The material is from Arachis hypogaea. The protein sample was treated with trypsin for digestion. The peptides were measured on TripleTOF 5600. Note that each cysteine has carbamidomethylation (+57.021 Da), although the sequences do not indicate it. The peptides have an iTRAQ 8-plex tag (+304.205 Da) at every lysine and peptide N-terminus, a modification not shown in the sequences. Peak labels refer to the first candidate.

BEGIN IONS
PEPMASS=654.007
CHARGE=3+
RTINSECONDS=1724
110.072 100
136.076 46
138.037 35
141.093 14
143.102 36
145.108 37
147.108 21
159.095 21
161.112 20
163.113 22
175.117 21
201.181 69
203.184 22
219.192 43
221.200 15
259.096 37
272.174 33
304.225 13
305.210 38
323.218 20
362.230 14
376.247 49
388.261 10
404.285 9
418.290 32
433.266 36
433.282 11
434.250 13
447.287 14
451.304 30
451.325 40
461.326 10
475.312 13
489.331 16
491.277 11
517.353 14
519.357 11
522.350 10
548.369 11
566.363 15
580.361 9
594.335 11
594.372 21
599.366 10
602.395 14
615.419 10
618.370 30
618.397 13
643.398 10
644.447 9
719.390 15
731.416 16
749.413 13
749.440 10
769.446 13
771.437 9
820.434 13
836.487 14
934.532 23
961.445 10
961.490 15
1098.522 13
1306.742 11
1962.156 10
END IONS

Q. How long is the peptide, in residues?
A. It contains 15 residues.

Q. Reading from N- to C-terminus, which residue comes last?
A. Arginine, symbol R.

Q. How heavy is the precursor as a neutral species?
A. The expression (m/z − 1.00728) × 3 evaluates to 1958.999 Da.

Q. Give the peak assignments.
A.
175.117  y1
731.416  y7
961.445  y9
1098.522  y10
376.247  b1
489.331  b2
618.370  b3
749.413  b4
491.277  b6-H2O^2
110.072  imm(H)
305.210  intact tag

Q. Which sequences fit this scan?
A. AIEMIHN(+0.98)DSELGGLR (very likely, 85%)

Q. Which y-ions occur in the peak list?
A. y1, y7, y9 and y10.

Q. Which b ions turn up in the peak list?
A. b1, b2, b3 and b4.